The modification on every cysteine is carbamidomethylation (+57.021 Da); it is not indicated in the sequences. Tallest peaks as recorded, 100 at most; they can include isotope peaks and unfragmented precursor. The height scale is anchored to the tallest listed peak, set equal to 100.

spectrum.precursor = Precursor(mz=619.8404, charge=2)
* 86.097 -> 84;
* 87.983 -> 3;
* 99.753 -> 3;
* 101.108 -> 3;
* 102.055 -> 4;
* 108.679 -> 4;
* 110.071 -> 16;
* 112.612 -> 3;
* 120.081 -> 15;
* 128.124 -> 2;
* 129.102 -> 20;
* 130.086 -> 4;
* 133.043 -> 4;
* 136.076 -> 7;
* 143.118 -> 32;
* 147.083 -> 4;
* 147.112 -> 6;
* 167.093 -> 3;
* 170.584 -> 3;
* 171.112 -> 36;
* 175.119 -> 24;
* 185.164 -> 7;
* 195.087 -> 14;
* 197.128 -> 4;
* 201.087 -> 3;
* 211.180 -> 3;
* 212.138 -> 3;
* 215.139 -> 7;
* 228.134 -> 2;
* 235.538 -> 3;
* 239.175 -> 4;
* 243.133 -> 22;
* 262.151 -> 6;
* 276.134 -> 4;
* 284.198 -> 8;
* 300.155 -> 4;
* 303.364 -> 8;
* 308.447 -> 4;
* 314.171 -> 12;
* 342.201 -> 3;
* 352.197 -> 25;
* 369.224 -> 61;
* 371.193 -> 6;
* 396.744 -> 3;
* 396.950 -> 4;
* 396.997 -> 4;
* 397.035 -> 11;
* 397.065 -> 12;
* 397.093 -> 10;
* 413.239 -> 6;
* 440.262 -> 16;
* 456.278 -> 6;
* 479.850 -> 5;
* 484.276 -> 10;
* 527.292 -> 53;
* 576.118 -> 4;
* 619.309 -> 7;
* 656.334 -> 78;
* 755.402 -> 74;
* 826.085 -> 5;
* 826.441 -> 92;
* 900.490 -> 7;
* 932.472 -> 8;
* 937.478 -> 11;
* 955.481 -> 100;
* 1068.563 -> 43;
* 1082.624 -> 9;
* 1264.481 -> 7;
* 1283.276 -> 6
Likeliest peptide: AVIEAVESAPPR (0.99)
Mods: none | Chemical formula: C54H91N15O18 | Error: -0.3 ppm | Matched intensity: 75% | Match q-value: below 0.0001 | Measured neutral mass: 1237.666 Da | Residues the ladder does not order: A1-V2
Fragment ions: imm(L/I) 86.097, imm(E) 102.055, a2 143.118, b2 171.112, y1 175.119, int(EA) 201.087, int(IE-CO) 215.139, int(IE) 243.133, b3 284.198, int(EAV) 300.155, int(IEA) 314.171, int(VIE) 342.201, y3-NH3 352.197, y3 369.224, b4 413.239, y4 440.262, a5 456.278, b5 484.276, y5 527.292, y6 656.334, y7 755.402, y8 826.441, y9-H2O 937.478, y9 955.481, y10 1068.563

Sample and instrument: Sample species: Schistosoma mansoni. Sample conditions: material: esophageal fragment of adult worm; time: adult, 45 days after mouse infection. Enzymatic digestion was performed using trypsin. Acquisition was done on Q Exactive HF.